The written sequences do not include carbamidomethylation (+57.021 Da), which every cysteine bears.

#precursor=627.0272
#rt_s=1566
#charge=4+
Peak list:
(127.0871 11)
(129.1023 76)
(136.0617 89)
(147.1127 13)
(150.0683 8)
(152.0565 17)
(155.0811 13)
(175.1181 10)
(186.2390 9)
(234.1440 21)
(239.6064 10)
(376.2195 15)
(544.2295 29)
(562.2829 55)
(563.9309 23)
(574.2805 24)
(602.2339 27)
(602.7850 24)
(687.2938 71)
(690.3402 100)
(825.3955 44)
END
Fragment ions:
y1	147.1127
y2	234.1440
y4	376.2195
y6	562.2829
y8	690.3402
b7	687.2938
y1-H2O	129.1023
y18-H3PO4^2	825.3955
Candidate peptides:
1) KDEGEGAAGAGDHKDPS(ph)LGAGEAASK	strong
Modified residues: phosphorylation on S17
Molecular formula: C98H158N31O44P
Matched intensity: 57%
Bonds covered: 6 of 25
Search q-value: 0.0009
From protein: A-kinase anchor protein 12 (AKAP12, Q02952)
Residues: 203-228
Species: Homo sapiens
Precursor neutral mass: 2504.080 Da

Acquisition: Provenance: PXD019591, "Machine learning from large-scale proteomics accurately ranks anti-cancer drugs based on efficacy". Sample: Homo sapiens. Experimental condition: material: cancer cell line. Protease for the digest: trypsin. Instrument for these spectra: Q Exactive Plus.